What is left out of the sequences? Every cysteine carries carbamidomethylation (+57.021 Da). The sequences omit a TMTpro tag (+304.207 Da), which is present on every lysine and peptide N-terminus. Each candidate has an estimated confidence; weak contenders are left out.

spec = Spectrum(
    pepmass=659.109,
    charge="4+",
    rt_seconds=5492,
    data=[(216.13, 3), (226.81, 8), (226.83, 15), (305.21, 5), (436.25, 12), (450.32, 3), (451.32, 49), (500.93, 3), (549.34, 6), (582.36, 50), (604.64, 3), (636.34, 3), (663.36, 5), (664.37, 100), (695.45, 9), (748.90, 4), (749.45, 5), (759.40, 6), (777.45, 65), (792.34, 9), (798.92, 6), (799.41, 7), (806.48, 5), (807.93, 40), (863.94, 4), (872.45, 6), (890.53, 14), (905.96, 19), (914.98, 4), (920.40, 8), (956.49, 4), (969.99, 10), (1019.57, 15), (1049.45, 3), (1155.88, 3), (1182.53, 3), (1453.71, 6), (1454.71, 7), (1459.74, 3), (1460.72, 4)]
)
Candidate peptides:
1) MLDILEPTQQTVDQLMK with a sodium ion in place of a proton (+21.982 Da); the site is not settled	90%
Protein match: Small ribosomal subunit protein uS10 (rpsJ, Q6MJ14); Residues: 73-89; Precursor neutral mass: 2632.407 Da
Peak labels: 451.32: y1+, 582.36: y2+, 695.45: y3+, 759.40: y10++, 807.93: y11++, 872.45: y12++, 436.25: b1+, 549.34: b2+, 664.37: b3+, 777.45: b4+, 890.53: b5+, 1019.57: b6+, 806.48: y4-NH3+, 636.34: y8-NH3++, 798.92: y11-H2O++, 799.41: y11-NH3++, 863.94: y12-NH3++, 749.45: a4+, 305.21: cleaved tag

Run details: Protein digestion was performed with trypsin. Instrument | Orbitrap Fusion Lumos.